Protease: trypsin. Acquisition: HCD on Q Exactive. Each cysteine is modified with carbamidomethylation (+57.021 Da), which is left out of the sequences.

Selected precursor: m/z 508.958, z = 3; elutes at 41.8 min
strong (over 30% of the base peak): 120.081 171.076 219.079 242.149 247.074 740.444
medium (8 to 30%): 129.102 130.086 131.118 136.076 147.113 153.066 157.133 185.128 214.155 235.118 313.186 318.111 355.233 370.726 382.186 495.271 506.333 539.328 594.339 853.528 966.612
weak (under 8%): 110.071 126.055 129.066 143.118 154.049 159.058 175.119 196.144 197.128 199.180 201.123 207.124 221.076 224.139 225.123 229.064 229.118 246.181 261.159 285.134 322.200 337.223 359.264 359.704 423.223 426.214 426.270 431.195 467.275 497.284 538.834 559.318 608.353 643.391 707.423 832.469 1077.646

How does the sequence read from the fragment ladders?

For precursor m/z 508.958 and charge 3+: neutral mass 1523.852 Da.

Starting from water plus a proton (19.018), the y series reads from the C-terminus:
y1 147.113: +128.095 = K
y2 246.181: +99.068 = V
y3 359.264: +113.083 = L/I
y4 506.333: +147.069 = F
y5 643.391: +137.058 = H
y6 740.444: +97.053 = P
y7 853.528: +113.084 = L/I
y8 966.612: +113.084 = L/I
Last y -> MH+ (whole peptide): 558.25 = an unread stretch

b ions: N-terminus first, starting mass one proton (1.007):
b2 247.074: +246.067 = a gap that could be D + M
b3 318.111: +71.037 = A
b4 431.195: +113.084 = L/I

b 431.195 plus y 966.612 differs from the neutral mass plus two protons by 128.06 = Q

What the steps support is [gap 246.067]ALQLLPHFLVK; they leave the rest open. L = Leu or Ile.

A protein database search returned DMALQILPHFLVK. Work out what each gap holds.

246.067: DM, 246.067 by calculation
Total: 1523.853 Da calculated, 1523.852 Da from the precursor.

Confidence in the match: 99%
Ions assigned:
m/z 147.113: y(1)
m/z 246.181: y(2)
m/z 359.264: y(3)
m/z 506.333: y(4)
m/z 643.391: y(5)
m/z 322.200: y(5)++
m/z 740.444: y(6)
m/z 370.726: y(6)++
m/z 853.528: y(7)
m/z 966.612: y(8)
m/z 247.074: b(2)
m/z 318.111: b(3)
m/z 431.195: b(4)
m/z 129.102: y(1)-H2O
m/z 130.086: y(1)-NH3
m/z 1077.646: y(9)-NH3
m/z 539.328: y(9)-NH3++
m/z 229.064: b(2)-H2O
m/z 219.079: a(2)
m/z 157.133: internal-AL-CO
m/z 185.128: internal-AL
m/z 207.124: internal-PH-CO
m/z 214.155: internal-LQ-CO
m/z 235.118: internal-PH
m/z 242.149: internal-LQ
m/z 261.159: internal-FL
m/z 285.134: internal-HF
m/z 313.186: internal-ALQ
m/z 355.233: internal-LQI
m/z 382.186: internal-PHF
m/z 426.270: internal-ALQI
m/z 495.271: internal-LPHF
m/z 497.284: internal-HFLV
m/z 594.339: internal-PHFLV
m/z 110.071: immonium H
m/z 120.081: immonium F